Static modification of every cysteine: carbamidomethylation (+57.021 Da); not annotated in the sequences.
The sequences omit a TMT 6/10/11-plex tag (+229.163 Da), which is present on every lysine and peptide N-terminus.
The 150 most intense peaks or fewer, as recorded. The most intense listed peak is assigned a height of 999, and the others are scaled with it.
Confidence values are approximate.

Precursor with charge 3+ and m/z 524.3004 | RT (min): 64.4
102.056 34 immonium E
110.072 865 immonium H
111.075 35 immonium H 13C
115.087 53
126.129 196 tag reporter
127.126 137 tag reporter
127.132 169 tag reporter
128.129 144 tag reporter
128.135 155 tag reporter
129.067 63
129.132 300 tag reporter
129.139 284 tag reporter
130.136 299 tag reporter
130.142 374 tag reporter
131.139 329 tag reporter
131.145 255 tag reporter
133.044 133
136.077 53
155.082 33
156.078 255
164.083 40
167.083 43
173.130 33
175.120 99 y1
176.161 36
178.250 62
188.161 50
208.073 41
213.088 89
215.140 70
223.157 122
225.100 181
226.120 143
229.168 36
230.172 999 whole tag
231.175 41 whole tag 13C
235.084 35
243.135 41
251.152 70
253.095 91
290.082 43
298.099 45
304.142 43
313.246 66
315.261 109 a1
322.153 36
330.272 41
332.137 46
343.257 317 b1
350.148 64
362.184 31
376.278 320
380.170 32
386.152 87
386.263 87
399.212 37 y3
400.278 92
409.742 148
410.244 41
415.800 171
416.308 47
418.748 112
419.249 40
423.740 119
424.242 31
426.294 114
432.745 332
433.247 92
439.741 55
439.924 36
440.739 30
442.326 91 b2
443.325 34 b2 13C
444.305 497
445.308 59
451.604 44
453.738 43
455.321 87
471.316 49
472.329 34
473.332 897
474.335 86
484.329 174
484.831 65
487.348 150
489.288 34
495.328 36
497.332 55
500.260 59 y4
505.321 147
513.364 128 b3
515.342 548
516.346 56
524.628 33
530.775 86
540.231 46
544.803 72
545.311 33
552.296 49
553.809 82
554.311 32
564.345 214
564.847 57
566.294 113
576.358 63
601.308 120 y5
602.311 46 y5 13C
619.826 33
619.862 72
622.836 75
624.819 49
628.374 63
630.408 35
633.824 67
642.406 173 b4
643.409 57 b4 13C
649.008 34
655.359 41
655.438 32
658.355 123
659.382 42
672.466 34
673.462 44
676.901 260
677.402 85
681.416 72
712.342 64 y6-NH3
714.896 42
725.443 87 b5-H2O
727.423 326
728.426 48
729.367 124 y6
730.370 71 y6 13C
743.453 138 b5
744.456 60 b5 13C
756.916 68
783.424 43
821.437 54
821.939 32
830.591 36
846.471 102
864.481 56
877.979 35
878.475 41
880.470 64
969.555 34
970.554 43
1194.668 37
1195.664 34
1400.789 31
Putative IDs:
1. LVAETVQTTSHR (confidence 99%)
Modifications: only the fixed ones
Formula: C64[13C]4H116N19[15N]O22
Mass error: +7.4 ppm
Matched intensity: 38%
Bonds covered: 10 of 11
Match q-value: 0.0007
Taxon: Desulfitobacterium hafniense
Neutral mass: 1569.879 Da
Order not shown by the fragments: S10-H11

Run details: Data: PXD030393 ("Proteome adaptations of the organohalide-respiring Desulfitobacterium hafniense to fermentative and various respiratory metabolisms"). Taxon: Desulfitobacterium hafniense DCB-2. Sample conditions: strain: DCB-2; material: cells; extract: OFF-Gel peptide fraction; fraction: 10. The proteins underwent trypsin digestion. For these measurements the instrument was Orbitrap Fusion Lumos and fragmentation was done by HCD.